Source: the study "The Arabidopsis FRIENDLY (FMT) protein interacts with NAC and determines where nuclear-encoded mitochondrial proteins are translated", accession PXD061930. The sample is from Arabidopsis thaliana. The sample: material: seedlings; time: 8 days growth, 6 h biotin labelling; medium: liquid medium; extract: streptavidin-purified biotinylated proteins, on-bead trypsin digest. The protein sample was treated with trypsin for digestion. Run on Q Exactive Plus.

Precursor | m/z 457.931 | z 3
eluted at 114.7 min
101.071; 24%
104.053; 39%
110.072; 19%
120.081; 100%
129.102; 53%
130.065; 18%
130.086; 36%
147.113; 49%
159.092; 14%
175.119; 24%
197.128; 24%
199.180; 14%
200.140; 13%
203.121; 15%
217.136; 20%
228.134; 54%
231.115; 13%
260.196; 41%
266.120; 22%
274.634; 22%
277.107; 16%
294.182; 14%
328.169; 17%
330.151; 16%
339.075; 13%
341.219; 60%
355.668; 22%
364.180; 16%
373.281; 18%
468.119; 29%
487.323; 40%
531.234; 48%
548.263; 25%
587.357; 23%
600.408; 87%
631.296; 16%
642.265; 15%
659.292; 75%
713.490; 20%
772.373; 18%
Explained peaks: 147.113 (y1), 260.196 (y2), 373.281 (y3), 487.323 (y4), 600.408 (y5), 713.490 (y6), 531.234 (b4), 266.120 (b4^2), 659.292 (b5), 330.151 (b5^2), 772.373 (b6), 129.102 (y1-H2O), 130.086 (y1-NH3), 642.265 (b5-NH3), 631.296 (a5), 200.140 (internal LN-CO), 228.134 (internal LN), 341.219 (internal LLN), 101.071 (immonium Q), 104.053 (immonium M)
Potential peptides:
- MRENQLLNLLK (99%)
Molecular formula: C59H106N18O17S
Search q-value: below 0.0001
Measured neutral mass: 1370.771 Da
Order not fixed by the main ion series: M1-N4